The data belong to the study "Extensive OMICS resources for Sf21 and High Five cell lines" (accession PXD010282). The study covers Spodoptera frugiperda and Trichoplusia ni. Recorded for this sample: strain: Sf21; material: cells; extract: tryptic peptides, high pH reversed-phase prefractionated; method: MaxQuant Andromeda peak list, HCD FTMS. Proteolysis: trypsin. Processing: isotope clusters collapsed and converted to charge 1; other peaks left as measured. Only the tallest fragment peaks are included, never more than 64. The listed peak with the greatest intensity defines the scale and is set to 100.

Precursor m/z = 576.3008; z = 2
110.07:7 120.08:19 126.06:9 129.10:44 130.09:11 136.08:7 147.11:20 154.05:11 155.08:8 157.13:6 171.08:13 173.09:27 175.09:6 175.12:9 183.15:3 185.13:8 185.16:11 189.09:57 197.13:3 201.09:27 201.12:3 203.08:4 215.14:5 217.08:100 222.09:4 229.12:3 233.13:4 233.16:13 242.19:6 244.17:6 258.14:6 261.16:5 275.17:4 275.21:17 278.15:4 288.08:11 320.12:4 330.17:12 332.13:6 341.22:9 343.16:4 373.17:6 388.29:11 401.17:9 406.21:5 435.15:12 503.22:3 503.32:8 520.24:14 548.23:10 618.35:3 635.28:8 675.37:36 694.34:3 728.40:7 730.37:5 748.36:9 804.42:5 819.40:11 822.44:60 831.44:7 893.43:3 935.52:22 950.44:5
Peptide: SEIFGDDLKK (confidence 99%)
Precursor error: +0.0 ppm
Peak assignments: 120.08 Imm-F | 129.10 y1-H2O | 130.09 y1-NH3 | 147.11 y1 | 189.09 a2 | 201.12 DL-CO internal | 217.08 b2 | 229.12 DL internal | 233.16 IF-CO internal | 242.19 LK internal | 261.16 IF internal | 275.21 y2 | 288.08 GDD internal | 320.12 FGD internal | 330.17 b3 | 388.29 y3 | 401.17 GDDL internal | 435.15 FGDD internal | 503.32 y4 | 618.35 y5 | 675.37 y6 | 804.42 y7-H2O | 822.44 y7 | 935.52 y8